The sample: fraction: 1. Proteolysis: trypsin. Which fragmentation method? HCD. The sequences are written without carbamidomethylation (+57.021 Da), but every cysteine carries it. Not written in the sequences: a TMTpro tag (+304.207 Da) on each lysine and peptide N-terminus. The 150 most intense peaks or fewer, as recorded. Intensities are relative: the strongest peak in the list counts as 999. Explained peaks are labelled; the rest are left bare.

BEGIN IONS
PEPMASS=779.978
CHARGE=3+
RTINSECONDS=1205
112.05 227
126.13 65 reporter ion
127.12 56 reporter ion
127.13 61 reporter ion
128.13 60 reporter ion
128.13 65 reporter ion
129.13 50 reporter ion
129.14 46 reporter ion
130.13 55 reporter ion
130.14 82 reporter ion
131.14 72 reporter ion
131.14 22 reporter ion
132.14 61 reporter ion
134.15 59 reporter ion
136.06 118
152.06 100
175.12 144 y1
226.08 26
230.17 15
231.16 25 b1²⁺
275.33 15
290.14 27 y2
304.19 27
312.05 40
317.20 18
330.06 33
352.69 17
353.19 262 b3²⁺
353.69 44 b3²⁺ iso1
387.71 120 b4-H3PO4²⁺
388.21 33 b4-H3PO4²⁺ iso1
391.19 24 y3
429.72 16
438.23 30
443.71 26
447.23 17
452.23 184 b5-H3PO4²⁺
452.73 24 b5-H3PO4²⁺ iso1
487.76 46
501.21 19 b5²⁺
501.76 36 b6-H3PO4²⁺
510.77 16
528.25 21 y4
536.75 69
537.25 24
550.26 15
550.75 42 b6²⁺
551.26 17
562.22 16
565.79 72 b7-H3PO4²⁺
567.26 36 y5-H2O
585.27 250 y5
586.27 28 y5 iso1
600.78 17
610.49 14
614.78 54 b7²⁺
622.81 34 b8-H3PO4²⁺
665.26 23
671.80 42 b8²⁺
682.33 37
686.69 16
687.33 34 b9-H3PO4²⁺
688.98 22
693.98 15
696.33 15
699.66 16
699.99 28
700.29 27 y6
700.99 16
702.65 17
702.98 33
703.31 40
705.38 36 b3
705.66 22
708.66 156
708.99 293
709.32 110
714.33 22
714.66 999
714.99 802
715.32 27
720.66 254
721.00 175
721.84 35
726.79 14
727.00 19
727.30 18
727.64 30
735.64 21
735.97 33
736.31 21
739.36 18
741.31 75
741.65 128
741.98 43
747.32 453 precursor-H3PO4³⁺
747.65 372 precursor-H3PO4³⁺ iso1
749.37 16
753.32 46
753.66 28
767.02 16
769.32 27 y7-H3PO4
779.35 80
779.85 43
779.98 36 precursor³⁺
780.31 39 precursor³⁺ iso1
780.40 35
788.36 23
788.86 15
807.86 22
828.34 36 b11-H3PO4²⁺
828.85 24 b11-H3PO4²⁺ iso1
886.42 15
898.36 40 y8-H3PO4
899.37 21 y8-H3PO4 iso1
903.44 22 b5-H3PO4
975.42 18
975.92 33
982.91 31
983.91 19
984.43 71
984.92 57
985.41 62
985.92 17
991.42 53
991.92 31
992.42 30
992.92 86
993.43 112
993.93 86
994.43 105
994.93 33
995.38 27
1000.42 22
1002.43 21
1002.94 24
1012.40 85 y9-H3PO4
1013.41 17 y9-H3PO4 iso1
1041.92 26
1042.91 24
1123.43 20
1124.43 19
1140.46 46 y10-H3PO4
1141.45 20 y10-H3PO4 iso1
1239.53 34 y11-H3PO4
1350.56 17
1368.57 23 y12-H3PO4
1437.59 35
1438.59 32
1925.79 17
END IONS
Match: REDS[Phospho]EVQNES[Phospho]DGHTDR [99%]
Molecular formula: C79[13C]7H139N27[15N]2O43P2
Monoisotopic mass: 2336.9232 Da
Cleavages seen: 12 of 15